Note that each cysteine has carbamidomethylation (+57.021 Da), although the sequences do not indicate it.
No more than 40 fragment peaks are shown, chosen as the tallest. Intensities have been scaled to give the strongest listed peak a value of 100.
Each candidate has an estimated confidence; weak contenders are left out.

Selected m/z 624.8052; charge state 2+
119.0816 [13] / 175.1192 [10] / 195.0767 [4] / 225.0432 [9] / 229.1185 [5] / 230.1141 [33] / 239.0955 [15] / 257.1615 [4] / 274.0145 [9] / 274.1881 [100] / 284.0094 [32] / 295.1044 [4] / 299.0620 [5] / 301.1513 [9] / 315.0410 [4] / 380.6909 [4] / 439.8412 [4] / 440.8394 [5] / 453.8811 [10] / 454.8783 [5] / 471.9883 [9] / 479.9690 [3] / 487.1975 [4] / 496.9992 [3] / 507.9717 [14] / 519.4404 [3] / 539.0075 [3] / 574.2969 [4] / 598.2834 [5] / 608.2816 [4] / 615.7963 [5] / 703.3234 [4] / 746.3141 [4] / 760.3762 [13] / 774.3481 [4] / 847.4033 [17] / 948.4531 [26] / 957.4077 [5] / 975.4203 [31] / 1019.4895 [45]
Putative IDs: {"TQATSHSFDVR": 0.99}
Precursor mass error: +5.1 ppm
Intensity explained: 63%
Source protein: Protein odr-4 homolog (ODR4, Q5SWX8)
Species: Homo sapiens
Neutral mass: 1247.596 Da
Residues whose order the peaks leave open: T1-Q2, H6-D9
Ion assignments:
y1	175.12
b2	230.11
y2-NH3	257.16
y2	274.19
b3	301.15
y6²⁺	380.69
internal HSFD	487.20
b6-H2O	608.28
parent-H2O²⁺	615.80
y6	760.38
y7	847.40
y8	948.45
b9-H2O	957.41
b9	975.42
y9	1019.49

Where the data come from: This sample is of Homo sapiens origin. Peptides were fragmented with HCD.